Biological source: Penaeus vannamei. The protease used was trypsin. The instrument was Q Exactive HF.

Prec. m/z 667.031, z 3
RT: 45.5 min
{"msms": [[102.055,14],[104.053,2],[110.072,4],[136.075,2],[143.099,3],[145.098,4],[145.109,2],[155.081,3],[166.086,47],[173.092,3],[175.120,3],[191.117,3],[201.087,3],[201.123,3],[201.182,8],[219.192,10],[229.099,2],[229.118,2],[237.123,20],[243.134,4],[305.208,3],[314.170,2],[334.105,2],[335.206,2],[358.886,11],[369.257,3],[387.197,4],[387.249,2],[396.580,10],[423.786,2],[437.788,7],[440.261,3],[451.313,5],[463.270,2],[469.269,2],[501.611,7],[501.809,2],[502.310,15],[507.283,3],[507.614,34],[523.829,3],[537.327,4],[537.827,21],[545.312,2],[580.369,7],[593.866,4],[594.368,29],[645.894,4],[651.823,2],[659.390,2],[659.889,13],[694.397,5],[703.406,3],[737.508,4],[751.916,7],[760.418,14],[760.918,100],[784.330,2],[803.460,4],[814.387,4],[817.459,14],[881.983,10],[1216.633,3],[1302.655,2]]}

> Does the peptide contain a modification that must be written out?
Yep: an iTRAQ 8-plex tag on the N-terminus and an iTRAQ 8-plex tag on K1.

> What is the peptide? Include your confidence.
1. (+304.21)-K(+304.21)HEALMSDLEAF: 99%

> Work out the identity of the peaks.
- 760.918: b8++
- 166.086: y1+
- 594.368: b5++
- 537.827: b4++
- 237.123: y2+
- 502.310: b3++
- 102.055: imm(E)
- 817.459: b9++
- 659.889: b6++
- 881.983: b10++
- 751.916: b8-H2O++
- 437.788: b2++
- 694.397: b7-H2O++
- 110.072: imm(H)
- 737.508: b1+
- 243.134: int. LE
- 369.257: b1++
- 201.123: int. DL-CO
- 201.087: int. EA
- 703.406: b7++
- 173.092: int. EA-CO
- 314.170: int. EAL
- 104.053: imm(M)
- 334.105: int. MSD
- 229.118: int. DL

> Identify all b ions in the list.
b1, b2, b3, b4, b5, b6, b7, b8, b9 and b10.

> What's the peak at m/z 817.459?
m/z: 817.459 | Ion: b9++ | Description: the first 9 residues (KHEALMSDL), charge 2+